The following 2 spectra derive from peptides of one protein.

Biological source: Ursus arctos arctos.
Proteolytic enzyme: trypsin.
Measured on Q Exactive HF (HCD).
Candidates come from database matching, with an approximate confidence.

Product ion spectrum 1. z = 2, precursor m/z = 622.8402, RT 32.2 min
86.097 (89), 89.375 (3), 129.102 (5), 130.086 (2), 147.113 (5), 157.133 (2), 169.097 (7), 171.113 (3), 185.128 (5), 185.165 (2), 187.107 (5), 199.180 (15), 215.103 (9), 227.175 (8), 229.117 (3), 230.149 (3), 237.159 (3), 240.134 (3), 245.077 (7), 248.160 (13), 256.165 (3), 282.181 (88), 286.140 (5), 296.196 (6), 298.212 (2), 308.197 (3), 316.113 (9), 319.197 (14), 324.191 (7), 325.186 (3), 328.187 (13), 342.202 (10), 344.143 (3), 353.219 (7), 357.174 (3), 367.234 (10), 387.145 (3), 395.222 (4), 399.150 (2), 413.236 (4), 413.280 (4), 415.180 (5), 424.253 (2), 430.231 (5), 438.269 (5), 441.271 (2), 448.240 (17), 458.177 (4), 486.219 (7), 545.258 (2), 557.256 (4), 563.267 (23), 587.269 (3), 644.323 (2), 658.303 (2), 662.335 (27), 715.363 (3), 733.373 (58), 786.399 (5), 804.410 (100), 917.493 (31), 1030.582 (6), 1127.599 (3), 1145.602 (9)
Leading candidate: VS(fo)LLAAVDEATK
Reliability: 85%
Peaks accounted for: [(804.41, "y8"), (86.10, "L/I immonium"), (733.37, "y7"), (917.49, "y9"), (662.34, "y6"), (563.27, "y5"), (448.24, "y4"), (199.18, "int LL-CO"), (319.20, "y3"), (328.19, "b3"), (248.16, "y2"), (342.20, "int S(fo)LL"), (215.10, "b2"), (1145.60, "y11"), (316.11, "int DEA"), (227.18, "int LL"), (324.19, "int S(fo)LL-H2O"), (245.08, "int DE"), (1030.58, "y10"), (430.23, "y4-H2O"), (415.18, "int AVDE"), (786.40, "y8-H2O"), (286.14, "int AVD"), (185.13, "int LA"), (187.11, "a2"), (147.11, "y1"), (129.10, "y1-H2O"), (413.24, "int S(fo)LLA"), (256.17, "int LAA"), (229.12, "int S(fo)L"), (715.36, "y7-H2O"), (357.17, "int AAVD"), (1127.60, "y11-H2O"), (230.15, "y2-H2O"), (344.14, "int VDE"), (171.11, "int AV"), (130.09, "y1-NH3"), (441.27, "b4"), (298.21, "int LLA"), (157.13, "int LA-CO"), (545.26, "y5-H2O"), (644.32, "y6-H2O")]

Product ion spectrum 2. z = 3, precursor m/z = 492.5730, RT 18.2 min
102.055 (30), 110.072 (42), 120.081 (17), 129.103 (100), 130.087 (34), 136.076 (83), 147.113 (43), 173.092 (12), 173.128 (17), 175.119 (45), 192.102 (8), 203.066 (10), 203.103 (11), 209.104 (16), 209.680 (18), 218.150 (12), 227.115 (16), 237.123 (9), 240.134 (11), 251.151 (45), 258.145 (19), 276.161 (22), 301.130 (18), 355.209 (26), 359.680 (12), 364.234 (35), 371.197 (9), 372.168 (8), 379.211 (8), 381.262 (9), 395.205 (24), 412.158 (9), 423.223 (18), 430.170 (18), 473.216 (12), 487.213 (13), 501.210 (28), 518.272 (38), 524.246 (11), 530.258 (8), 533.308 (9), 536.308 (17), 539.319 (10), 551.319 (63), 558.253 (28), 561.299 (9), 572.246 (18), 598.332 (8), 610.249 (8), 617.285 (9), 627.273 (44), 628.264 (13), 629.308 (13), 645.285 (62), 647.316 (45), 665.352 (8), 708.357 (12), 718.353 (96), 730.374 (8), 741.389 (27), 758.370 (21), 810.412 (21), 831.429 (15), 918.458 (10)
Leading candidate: KEDGGASLAEYHAK
Reliability: 90%
Peaks accounted for: [(129.10, "y1-H2O"), (718.35, "y6"), (136.08, "Y immonium"), (645.29, "b7"), (647.32, "y5"), (627.27, "b7-H2O"), (147.11, "y1"), (110.07, "H immonium"), (518.27, "y4"), (130.09, "y1-NH3"), (102.06, "E immonium"), (501.21, "int AEYH"), (558.25, "b6"), (355.21, "y3"), (758.37, "b8"), (258.15, "b2"), (430.17, "int EYH"), (301.13, "int YH"), (209.10, "int HA"), (831.43, "y7"), (487.21, "b5"), (629.31, "y5-H2O"), (628.26, "b7-NH3"), (359.68, "y6 2+"), (218.15, "y2"), (240.13, "b2-H2O"), (918.46, "y8"), (617.29, "a7"), (530.26, "a6"), (372.17, "int YHA"), (730.37, "a8")]

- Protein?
  Apolipoprotein A-I (APOA1, A0A452S0P0, Ursus americanus).

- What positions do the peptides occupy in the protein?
  KEDGGASLAEYHAK (205-218), VSLLAAVDEATK (250-261).

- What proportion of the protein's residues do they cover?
  26 of 266 amino acid residues (10%).